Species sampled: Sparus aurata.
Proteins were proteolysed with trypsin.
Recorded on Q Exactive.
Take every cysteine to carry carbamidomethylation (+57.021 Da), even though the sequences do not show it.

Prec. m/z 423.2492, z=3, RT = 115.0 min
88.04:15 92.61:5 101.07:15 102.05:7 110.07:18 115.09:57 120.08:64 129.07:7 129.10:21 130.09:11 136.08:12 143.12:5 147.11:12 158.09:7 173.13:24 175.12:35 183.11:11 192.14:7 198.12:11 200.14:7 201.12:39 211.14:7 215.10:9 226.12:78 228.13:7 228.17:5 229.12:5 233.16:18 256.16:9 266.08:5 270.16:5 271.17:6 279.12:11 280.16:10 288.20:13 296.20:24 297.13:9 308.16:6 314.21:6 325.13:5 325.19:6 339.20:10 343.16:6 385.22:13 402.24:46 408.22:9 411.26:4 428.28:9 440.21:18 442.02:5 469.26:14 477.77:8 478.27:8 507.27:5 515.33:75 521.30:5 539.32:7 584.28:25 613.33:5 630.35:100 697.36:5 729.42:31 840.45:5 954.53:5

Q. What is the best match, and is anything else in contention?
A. ISIPQVDLNLR
Reliability: almost certain

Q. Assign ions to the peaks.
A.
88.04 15 immonium D
92.61 5 ?
101.07 15 immonium Q
102.05 7 ?
110.07 18 ?
115.09 57 ?
120.08 64 ?
129.07 7 ?
129.10 21 ?
130.09 11 ?
136.08 12 ?
143.12 5 ?
147.11 12 ?
158.09 7 y1-NH3+
173.13 24 a2+
175.12 35 y1+
183.11 11 b2-H2O+
192.14 7 ?
198.12 11 int. PQ-CO
200.14 7 int. QV-CO
201.12 39 b2+
211.14 7 int. IP
215.10 9 int. VD
226.12 78 int. PQ
228.13 7 int. QV
228.17 5 ?
229.12 5 int. DL
233.16 18 ?
256.16 9 ?
266.08 5 ?
270.16 5 ?
271.17 6 y2-NH3+
279.12 11 ?
280.16 10 ?
288.20 13 y2+
296.20 24 b3-H2O+
297.13 9 ?
308.16 6 ?
314.21 6 b3+
325.13 5 ?
325.19 6 int. PQV
339.20 10 int. IPQ
343.16 6 int. QVD
385.22 13 y3-NH3+
402.24 46 y3+
408.22 9 ?
411.26 4 b4+
428.28 9 ?
440.21 18 int. PQVD
442.02 5 ?
469.26 14 y8-NH3++
477.77 8 y8++
478.27 8 y8++ 13C
507.27 5 ?
515.33 75 y4+
521.30 5 b5-H2O+
539.32 7 b5+
584.28 25 ?
613.33 5 y5-NH3+
630.35 100 y5+
697.36 5 ?
729.42 31 y6+
840.45 5 y7-NH3+
954.53 5 y8+

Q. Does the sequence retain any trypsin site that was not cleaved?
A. None.

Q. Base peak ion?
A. Peak at m/z 630.35, assigned y5+: the last 5 residues (DLNLR), charge 1+.